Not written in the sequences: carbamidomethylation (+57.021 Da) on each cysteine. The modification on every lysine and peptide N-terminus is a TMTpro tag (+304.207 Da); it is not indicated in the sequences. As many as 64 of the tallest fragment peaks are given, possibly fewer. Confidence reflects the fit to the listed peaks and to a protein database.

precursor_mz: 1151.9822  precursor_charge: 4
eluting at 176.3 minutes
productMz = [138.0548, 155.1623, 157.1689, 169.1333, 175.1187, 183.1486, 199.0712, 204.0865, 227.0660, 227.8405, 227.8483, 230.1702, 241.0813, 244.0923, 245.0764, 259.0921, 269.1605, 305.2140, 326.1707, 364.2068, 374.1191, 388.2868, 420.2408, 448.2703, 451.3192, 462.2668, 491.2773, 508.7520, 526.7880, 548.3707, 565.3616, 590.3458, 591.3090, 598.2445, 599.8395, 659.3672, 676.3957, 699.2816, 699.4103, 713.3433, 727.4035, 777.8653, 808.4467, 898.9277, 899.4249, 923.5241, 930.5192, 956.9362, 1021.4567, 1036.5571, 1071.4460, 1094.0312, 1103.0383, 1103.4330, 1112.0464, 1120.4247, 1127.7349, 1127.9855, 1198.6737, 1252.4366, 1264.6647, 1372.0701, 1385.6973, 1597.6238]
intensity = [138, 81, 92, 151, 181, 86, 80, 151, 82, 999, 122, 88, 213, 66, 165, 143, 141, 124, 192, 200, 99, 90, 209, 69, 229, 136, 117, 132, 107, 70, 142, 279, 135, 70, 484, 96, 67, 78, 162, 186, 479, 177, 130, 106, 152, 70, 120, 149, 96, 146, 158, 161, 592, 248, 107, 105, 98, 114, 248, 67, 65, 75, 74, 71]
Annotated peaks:
269.1605: y2
1198.6737: y8
599.8395: y8 2+
420.2408: b1
590.3458: b3
727.4035: b4
364.2068: b4 2+
923.5241: b6
462.2668: b6 2+
526.7880: b7 2+
591.3090: b8 2+
713.3433: b10 2+
777.8653: b11 2+
898.9277: b13 2+
1597.6238: b25-H3PO4 2+
699.4103: a4
326.1707: int. PVE
374.1191: int. EED
699.2816: int. PVEEED
930.5192: int. PGKDLD
305.2140: cleaved tag
899.4249: b13 2+ isotope
Best hit: DLGHPVEEEDELES[Phospho]GDQEDEDDES[Phospho]EDPGKDLDHI
Match confidence: 0.90
Formula: C171[13C]14H282N42[15N]4O86P2
Precursor mass error: +1.4 ppm
Bond coverage: 11 of 33
Source protein: General vesicular transport factor p115 (USO1, O60763)
Species: Homo sapiens
Order taken from the database: L2-G3, P5-V6, E9-D10, L12-E13, S14-D26, P27-D32, H33-I34

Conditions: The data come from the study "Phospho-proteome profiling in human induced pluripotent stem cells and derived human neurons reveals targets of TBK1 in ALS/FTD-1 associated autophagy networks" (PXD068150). The sample derives from Homo sapiens. The sample: method: TMTpro 18-plex, Orbitrap HCD MS2. Protein digestion was performed with trypsin. Fragmentation type: HCD.